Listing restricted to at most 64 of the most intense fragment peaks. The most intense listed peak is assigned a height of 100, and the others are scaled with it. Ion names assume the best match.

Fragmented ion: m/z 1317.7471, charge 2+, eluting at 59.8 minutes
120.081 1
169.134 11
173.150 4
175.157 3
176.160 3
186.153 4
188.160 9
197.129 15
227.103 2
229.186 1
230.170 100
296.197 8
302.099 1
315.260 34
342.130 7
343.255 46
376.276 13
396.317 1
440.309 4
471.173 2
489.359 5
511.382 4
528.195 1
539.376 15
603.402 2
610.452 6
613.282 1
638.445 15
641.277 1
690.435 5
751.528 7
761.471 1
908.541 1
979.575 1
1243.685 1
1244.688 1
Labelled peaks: y1 +K[+229.1629] 376.276; y2 +I 489.359; y3 +N 603.402; y4 +S 690.435; y5 +A 761.471; y6 +F 908.541; y7 +A 979.575; y9 +YT 1243.685; b1 +[+229.1629]-I 343.255; b2 +P 440.309; b3 +V 539.376; b4 +V 638.445; b5 +L 751.528; a1 315.260; a3 511.382; a4 610.452; internal PV-28 169.134; internal PV 197.129; internal PE 227.103; internal PVV 296.197; internal DEG 302.099; internal PED 342.130; internal PEDE 471.173; internal PEDEG 528.195; internal PEDEGI 641.277; imm(F) 120.081; tag ion 230.170; y9 isotope 1244.688
Candidate peptides:
  [+229.1629]-IPVVLPEDEGIYTAFASNIK[+229.1629], high
Modified residues: a TMT 6/10/11-plex tag on the N-terminus and a TMT 6/10/11-plex tag on K20; Elemental formula: C117[13C]8H198N24[15N]2O35; Calculated monoisotopic mass: 2633.4722 Da; Precursor mass error: +2.8 ppm; Bonds covered: 13 of 19; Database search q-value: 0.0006; Protein: Titin (Ttn, A2ASS6); Protein positions: 1353-1372; Organism: Mus musculus; Neutral mass: 2633.480 Da

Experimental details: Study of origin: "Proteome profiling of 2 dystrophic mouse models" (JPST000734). Derived from Mus musculus. Sample conditions: strain: C57BL/6 background; material: tibialis anterior muscle; health: mixed: healthy and Duchenne muscular dystrophy models; time: 80 weeks of age; multiplexed genotypes: wild type, mdx, mdx52 (3 mice each); fraction: IEF fraction 38. The sample was digested using trypsin. The fragmentation method was HCD, and the measurements were made on Q Exactive.